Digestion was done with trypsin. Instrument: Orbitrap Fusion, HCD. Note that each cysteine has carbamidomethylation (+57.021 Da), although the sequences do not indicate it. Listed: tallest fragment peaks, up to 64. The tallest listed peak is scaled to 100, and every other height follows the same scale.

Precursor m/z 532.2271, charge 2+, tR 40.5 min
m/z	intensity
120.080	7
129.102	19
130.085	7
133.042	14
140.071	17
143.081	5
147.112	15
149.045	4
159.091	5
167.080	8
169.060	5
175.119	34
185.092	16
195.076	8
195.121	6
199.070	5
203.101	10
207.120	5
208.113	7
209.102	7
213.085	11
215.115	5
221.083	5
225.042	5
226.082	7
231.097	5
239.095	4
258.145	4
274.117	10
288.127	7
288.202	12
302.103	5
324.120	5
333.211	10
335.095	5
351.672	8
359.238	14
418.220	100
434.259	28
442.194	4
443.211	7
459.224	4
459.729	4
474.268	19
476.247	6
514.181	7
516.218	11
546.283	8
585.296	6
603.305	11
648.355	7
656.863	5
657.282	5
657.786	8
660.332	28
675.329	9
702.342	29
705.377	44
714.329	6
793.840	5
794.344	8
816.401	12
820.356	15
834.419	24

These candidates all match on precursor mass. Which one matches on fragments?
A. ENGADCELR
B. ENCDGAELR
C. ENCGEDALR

Candidate C: ENCGEDALR. b and y ion matches: 3 for A, 4 for B and 7 for C.

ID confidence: confident
Matched peaks:
133.042: imm. C(cam)
175.119: y1
226.082: b2-H2O
288.202: y2
359.238: y3
474.268: y4
585.296: y5-H2O
603.305: y5
660.332: y6
820.356: y7